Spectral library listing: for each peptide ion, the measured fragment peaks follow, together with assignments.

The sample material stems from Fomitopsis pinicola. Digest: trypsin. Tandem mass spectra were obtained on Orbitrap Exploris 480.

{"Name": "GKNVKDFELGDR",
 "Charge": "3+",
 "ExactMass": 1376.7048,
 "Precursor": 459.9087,
 "masses": [120.0807,129.1023,132.9055,147.1118,158.9645,169.0979,174.7709,175.1190,183.0141,186.1241,191.1183,214.1195,216.1357,219.1127,226.5438,226.5741,228.1349,235.1073,248.9165,260.1985,263.1025,266.9278,342.9047,347.1690,360.9152,365.9115,378.9261,382.8930,384.8710,442.8288,471.2669,476.2273,490.2470,586.2909,589.2955,591.2563,664.6009,701.3248,704.3368,705.3515,710.1246,736.3695,851.3877,852.4021,979.4816,1347.2201],
 "heights": [0.533,1.000,0.054,0.061,0.142,0.086,0.038,0.359,0.045,0.190,0.521,0.052,0.114,0.122,0.641,0.087,0.159,0.044,0.057,0.094,0.042,0.096,0.095,0.146,0.251,0.062,0.100,0.065,0.047,0.044,0.678,0.080,0.049,0.100,0.049,0.146,0.048,0.226,0.288,0.051,0.047,0.090,0.127,0.051,0.074,0.051],
 "assignment": ["Imm-F","","","","","b2-NH3","","y1","","b2","b4-H2O^2","","","","","","","","","","","","","y3","","","","","","","","","y8^2","","y5","","","","","","","y6","y7","","y8",""]}
Probability correct: 99%

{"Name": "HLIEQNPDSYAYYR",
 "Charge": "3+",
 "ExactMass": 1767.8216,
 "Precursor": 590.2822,
 "masses": [120.0808,129.1022,134.1282,136.0755,147.1107,153.2905,174.4201,175.1193,185.1275,213.0876,226.5576,234.1471,251.1503,332.4767,364.2357,475.2527,493.2835,572.2827,616.6224,621.3355,735.3606,779.4052,822.3801,894.4252,916.4772,937.4164,1016.4605,1034.4475,1041.5015],
 "heights": [0.183,0.308,0.088,0.252,0.095,0.080,0.107,0.132,0.104,0.162,1.000,0.117,0.235,0.090,0.112,0.085,0.116,0.274,0.093,0.151,0.189,0.102,0.282,0.161,0.140,0.158,0.157,0.200,0.161],
 "assignment": ["","","","Imm-Y","","","","y1","","internal PD","","","b2","","b3","","b4","y4","","b5","","","y6","","","y7","","y8",""]}
Probability correct: 99%

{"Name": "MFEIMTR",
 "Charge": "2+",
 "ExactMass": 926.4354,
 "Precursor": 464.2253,
 "masses": [120.0810,129.1019,136.0753,147.1131,175.1198,185.0560,187.1066,205.1003,206.1011,207.1098,226.5364,226.5682,251.1214,259.1408,361.0251,407.2075,445.8074,520.2905,649.3313,688.9689,796.3969,948.2393],
 "heights": [0.257,0.145,0.349,0.084,0.195,0.109,0.075,0.070,0.177,0.096,1.000,0.686,0.734,0.089,0.087,0.149,0.112,0.304,0.723,0.077,0.354,0.080],
 "assignment": ["Imm-F","","","","y1","","","","","","","","a2","y2-NH3","","y3","","y4","y5","","y6",""]}
Probability correct: 99%

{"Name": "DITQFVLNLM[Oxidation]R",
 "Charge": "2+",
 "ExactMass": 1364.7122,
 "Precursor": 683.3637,
 "masses": [120.0810,129.1019,136.0758,201.1235,222.7401,226.5367,226.5686,229.1188,230.1144,359.0284,598.3694,662.3626,761.4229,844.5049,908.5063,910.4980,1036.5511,1359.8403],
 "heights": [0.138,0.118,0.120,0.166,0.085,1.000,0.724,0.181,0.118,0.078,0.128,0.093,0.106,0.174,0.141,0.080,0.092,0.071],
 "assignment": ["Imm-F","","","a2","","","","b2","","","","y5","y6","y7-CH4SO","y7","","y8",""]}
Probability correct: 99%

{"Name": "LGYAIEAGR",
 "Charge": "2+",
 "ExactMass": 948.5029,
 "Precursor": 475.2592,
 "masses": [120.0806,129.1021,136.0757,147.1134,175.1188,178.0520,180.6998,191.7581,215.1381,226.5300,226.5613,243.1343,256.0211,257.0297,271.1757,292.1299,303.1765,359.2386,432.2207,457.8049,545.3010,616.3428,732.4261,779.4019,836.4260],
 "heights": [0.100,0.195,1.000,0.137,0.310,0.084,0.098,0.084,0.099,0.205,0.810,0.108,0.095,0.087,0.114,0.128,0.170,0.210,0.185,0.106,0.171,0.283,0.116,0.123,0.380],
 "assignment": ["","","Imm-Y","","y1","","","","internal IE-CO","","","internal IE","","","","internal GYA","y3","","y4","","y5","y6","","y7","y8"]}
Probability correct: 99%